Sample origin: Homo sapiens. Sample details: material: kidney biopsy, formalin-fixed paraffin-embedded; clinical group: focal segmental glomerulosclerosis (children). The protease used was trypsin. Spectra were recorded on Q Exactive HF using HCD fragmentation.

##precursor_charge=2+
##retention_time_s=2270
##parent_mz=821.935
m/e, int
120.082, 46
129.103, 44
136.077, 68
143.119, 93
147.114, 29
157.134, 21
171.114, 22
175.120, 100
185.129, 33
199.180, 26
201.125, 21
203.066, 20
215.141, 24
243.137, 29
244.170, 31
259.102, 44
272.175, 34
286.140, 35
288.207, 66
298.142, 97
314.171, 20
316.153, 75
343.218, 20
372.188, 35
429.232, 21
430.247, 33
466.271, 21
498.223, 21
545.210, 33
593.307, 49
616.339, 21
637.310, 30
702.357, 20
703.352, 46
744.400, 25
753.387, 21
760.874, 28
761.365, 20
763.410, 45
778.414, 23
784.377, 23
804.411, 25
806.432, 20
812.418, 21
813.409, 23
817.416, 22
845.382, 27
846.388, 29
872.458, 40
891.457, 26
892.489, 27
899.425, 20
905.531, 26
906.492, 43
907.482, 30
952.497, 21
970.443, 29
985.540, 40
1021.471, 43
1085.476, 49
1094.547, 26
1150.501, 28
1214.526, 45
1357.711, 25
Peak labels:
175.120: y1 +R
288.207: y2 +I
616.339: y5 +AQE
744.400: y6 +Q
872.458: y7 +Q
985.540: y8 +L
1357.711: y12
171.114: b1 +[+57.0215]-L
286.140: b2 +D
545.210: b5 +SGD
753.387: b7-H2O
143.119: a1
813.409: prec-NH3^2
Ranked matches: {"[+57.0215]-LDSGDLLQQAQEIR": "probable", "LD[+57.0215]SGDLLQQAQEIR": "unlikely"}
Localization is not certain.
PTMs: carbamidomethylation on the N-terminus
Chemical formula: C68H115N21O26
Share of listed intensity explained: 25%
Bond coverage: 9 of 13
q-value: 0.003
Precursor neutral mass: 1641.855 Da